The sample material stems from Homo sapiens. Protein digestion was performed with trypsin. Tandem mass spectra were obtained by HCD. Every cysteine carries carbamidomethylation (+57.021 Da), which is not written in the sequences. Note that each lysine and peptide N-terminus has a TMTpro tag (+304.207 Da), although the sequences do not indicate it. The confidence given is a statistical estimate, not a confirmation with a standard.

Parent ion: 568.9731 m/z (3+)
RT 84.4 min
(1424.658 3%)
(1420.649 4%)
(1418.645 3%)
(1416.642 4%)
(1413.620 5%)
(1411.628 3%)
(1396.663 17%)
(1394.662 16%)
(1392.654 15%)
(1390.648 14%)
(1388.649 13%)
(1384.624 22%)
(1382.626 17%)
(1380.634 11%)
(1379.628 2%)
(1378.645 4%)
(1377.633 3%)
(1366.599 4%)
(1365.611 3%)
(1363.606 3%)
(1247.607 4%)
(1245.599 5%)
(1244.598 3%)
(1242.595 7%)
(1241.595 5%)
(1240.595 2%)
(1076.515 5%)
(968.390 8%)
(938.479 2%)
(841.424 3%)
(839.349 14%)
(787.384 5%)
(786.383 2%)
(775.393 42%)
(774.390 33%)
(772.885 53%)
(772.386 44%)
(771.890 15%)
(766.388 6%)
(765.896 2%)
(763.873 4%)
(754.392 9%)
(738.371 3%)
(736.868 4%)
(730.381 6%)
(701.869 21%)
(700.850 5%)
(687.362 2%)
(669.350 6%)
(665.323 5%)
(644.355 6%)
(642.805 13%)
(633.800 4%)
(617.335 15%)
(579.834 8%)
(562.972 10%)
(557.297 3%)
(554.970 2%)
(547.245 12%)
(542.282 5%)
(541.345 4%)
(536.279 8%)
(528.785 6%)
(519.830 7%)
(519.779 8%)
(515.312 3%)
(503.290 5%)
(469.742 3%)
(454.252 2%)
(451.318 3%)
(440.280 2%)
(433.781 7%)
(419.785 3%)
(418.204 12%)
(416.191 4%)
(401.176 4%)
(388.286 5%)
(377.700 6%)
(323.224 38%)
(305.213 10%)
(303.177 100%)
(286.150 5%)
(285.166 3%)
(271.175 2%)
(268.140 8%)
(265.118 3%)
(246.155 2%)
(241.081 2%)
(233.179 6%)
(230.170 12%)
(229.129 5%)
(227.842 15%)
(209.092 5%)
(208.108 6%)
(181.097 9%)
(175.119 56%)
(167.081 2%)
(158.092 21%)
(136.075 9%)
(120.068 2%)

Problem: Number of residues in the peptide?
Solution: The peptide is 9 residues long.

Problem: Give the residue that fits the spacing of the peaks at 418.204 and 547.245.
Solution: Between the peaks lies a gap of 129.041, matching glutamate (E), for which the residue mass is 129.043.

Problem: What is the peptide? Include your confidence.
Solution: KEYEEDGAR
Reliability: almost certain, 99%
Competing matches: none

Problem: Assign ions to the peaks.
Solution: y3 (303.177), y1 (175.119), y1-NH3 (158.092), b6++ (701.869), y7 (839.349), y4 (418.204), y5 (547.245), p-H2O+++ (562.972), tag ion (305.213), imm Y (136.075), y8 (968.390), b4++ (579.834), b2++ (433.781), b7++ (730.381), b5++ (644.355), y3-NH3 (286.150), y2-NH3 (229.129), y4-NH3 (401.176), y5-H2O++ (265.118), y3-H2O (285.166), b3++ (515.312), b8++ (765.896), y2 (246.155)

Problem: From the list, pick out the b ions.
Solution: b2, b3, b4, b5, b6, b7 and b8.

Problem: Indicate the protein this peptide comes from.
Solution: Alpha-centractin (ACTR1A, P61163), residues 361 to 369.

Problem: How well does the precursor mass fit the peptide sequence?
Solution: The calculated m/z comes out at 568.9731, for an error of -0.1 ppm.

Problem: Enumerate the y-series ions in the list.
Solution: y1, y2, y3, y4, y5, y7 and y8.